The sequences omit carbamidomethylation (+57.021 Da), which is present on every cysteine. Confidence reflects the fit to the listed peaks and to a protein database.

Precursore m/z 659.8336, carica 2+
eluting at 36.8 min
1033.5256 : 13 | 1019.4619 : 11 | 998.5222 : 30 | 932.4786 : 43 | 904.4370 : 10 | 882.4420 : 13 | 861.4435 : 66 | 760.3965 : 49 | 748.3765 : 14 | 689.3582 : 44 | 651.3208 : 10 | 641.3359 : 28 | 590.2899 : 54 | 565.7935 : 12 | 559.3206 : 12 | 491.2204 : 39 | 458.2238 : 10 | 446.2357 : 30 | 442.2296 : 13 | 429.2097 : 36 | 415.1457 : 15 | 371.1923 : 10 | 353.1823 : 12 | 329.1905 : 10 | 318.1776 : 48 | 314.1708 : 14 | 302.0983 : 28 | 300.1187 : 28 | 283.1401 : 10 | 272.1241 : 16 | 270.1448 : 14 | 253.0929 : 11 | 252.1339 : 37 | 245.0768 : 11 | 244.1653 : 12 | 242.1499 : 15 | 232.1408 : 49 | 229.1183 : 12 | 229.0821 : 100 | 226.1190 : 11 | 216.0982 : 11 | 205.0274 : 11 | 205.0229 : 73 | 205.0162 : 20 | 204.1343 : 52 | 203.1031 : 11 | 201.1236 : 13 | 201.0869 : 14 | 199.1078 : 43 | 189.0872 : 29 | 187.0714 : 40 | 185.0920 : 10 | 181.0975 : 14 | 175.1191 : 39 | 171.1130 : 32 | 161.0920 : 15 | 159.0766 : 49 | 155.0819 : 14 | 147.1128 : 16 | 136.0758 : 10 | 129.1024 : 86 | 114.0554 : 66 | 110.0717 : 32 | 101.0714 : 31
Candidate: TSPTATAVVSGDGR
Confidence: very strong, 99%
Other candidates: n/a
Mods: none
Molecular formula: C53H91N17O22
Monoisotopic mass: 1317.6525 Da
Precursor error: +0.1 ppm
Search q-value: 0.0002
Measured neutral mass: 1317.653 Da
Residues whose order the peaks leave open: T1-S2, S10-D12
Annotated peaks:
1033.5256 : 13 [y11+] | 1019.4619 : 11 [n/a] | 998.5222 : 30 [n/a] | 932.4786 : 43 [y10+] | 904.4370 : 10 [n/a] | 882.4420 : 13 [n/a] | 861.4435 : 66 [y9+] | 760.3965 : 49 [y8+] | 748.3765 : 14 [n/a] | 689.3582 : 44 [y7+] | 651.3208 : 10 [prec-NH3++] | 641.3359 : 28 [n/a] | 590.2899 : 54 [y6+] | 565.7935 : 12 [y12++] | 559.3206 : 12 [n/a] | 491.2204 : 39 [y5+] | 458.2238 : 10 [b5+] | 446.2357 : 30 [n/a] | 442.2296 : 13 [PTATA internal] | 429.2097 : 36 [n/a] | 415.1457 : 15 [n/a] | 371.1923 : 10 [PTAT internal] | 353.1823 : 12 [n/a] | 329.1905 : 10 [n/a] | 318.1776 : 48 [n/a] | 314.1708 : 14 [n/a] | 302.0983 : 28 [n/a] | 300.1187 : 28 [n/a] | 283.1401 : 10 [n/a] | 272.1241 : 16 [n/a] | 270.1448 : 14 [PTA internal] | 253.0929 : 11 [n/a] | 252.1339 : 37 [PTA-H2O internal] | 245.0768 : 11 [n/a] | 244.1653 : 12 [n/a] | 242.1499 : 15 [n/a] | 232.1408 : 49 [y2+] | 229.1183 : 12 [n/a] | 229.0821 : 100 [n/a] | 226.1190 : 11 [n/a] | 216.0982 : 11 [n/a] | 205.0274 : 11 [n/a] | 205.0229 : 73 [n/a] | 205.0162 : 20 [n/a] | 204.1343 : 52 [n/a] | 203.1031 : 11 [n/a] | 201.1236 : 13 [n/a] | 201.0869 : 14 [n/a] | 199.1078 : 43 [n/a] | 189.0872 : 29 [b2+] | 187.0714 : 40 [n/a] | 185.0920 : 10 [n/a] | 181.0975 : 14 [n/a] | 175.1191 : 39 [y1+] | 171.1130 : 32 [n/a] | 161.0920 : 15 [a2+] | 159.0766 : 49 [n/a] | 155.0819 : 14 [n/a] | 147.1128 : 16 [n/a] | 136.0758 : 10 [n/a] | 129.1024 : 86 [n/a] | 114.0554 : 66 [n/a] | 110.0717 : 32 [n/a] | 101.0714 : 31 [n/a]

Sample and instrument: Proteins were cut into peptides with trypsin. Instrument | Q Exactive.